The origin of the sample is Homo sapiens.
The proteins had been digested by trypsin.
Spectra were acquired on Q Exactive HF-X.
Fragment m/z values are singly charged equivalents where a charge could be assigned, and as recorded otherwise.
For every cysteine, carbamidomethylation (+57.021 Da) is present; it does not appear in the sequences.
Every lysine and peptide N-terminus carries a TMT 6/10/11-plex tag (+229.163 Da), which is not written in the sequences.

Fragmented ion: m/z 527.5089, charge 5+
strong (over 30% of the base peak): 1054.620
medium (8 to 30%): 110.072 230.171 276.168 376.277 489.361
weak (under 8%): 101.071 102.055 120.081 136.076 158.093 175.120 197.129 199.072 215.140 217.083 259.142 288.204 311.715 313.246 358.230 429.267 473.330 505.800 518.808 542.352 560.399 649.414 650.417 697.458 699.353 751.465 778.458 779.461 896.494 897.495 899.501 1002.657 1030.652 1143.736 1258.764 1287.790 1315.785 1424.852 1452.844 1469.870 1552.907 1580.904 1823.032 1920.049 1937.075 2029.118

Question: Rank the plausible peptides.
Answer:
#1 QAIMKLN[Deamidated]GHQLENHALK | 0.99

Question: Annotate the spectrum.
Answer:
m/z 101.07: Imm-Q
m/z 102.06: Imm-E
m/z 110.07: Imm-H
m/z 230.17: intact tag
m/z 358.23: b1
m/z 376.28: y1
m/z 429.27: b2
m/z 489.36: y2
m/z 518.81: y7-NH3++
m/z 542.35: b3
m/z 560.40: y3
m/z 697.46: y4
m/z 1002.66: a5
m/z 1030.65: b5
m/z 1143.74: b6
m/z 1258.76: b7
m/z 1287.79: a8
m/z 1315.79: b8
m/z 1424.85: a9
m/z 1452.84: b9
m/z 1552.91: a10
m/z 1580.90: b10
m/z 1823.03: b12
m/z 1920.05: b13-NH3
m/z 1937.08: b13

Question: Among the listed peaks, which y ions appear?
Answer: y1, y2, y3 and y4.

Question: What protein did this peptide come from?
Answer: Insulin-like growth factor 2 mRNA-binding protein 1 (IGF2BP1, Q9NZI8), residues 134 to 150.

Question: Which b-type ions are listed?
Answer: b1, b2, b3, b5, b6, b7, b8, b9, b10, b12 and b13.

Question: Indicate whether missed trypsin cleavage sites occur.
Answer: Missed cleavages: 1; C-terminal to K5.